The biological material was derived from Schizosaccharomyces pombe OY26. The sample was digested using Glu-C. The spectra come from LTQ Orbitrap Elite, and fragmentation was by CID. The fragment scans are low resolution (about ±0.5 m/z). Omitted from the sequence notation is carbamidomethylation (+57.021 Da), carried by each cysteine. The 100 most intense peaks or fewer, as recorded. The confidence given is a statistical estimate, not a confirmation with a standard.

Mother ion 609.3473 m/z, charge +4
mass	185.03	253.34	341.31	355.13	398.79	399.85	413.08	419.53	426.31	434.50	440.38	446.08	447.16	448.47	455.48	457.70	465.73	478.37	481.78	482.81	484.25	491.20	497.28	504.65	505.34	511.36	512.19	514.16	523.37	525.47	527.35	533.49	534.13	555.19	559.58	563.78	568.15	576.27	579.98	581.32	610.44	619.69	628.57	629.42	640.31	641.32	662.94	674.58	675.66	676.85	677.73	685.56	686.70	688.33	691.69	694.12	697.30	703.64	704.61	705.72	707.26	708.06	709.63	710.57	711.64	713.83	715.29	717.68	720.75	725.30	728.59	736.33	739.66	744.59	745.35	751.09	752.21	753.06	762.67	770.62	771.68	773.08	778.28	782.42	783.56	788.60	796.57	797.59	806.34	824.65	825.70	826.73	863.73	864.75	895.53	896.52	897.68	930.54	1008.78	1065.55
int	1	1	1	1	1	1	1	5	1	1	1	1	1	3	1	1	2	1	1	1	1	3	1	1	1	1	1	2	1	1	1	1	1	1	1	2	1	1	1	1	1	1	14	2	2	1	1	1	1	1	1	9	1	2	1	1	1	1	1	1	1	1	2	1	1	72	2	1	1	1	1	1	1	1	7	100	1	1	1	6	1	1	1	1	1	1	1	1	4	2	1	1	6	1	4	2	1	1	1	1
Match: ALLGRVVDALGNPIDGKGPIKTTE, 0.99
Modified residues: none
Calculated monoisotopic mass: 2433.3591 Da
Explained intensity: 72%
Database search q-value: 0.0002
Protein match: ATP synthase subunit alpha, mitochondrial (atp1, P24487)
Protein's organism: Schizosaccharomyces pombe
Neutral mass: 2433.360 Da
Stretches of unproven order: A1-L2, L3-V7, D8-A9, P13-K17, G18-E24
Peak labels:
419.53: y12³⁺
448.47: b9²⁺
628.57: y12²⁺
685.56: y13²⁺
713.83: y14²⁺
745.35: y7
751.09: y22³⁺
770.62: y15²⁺
863.73: y17²⁺
895.53: b9
896.52: b9 M+1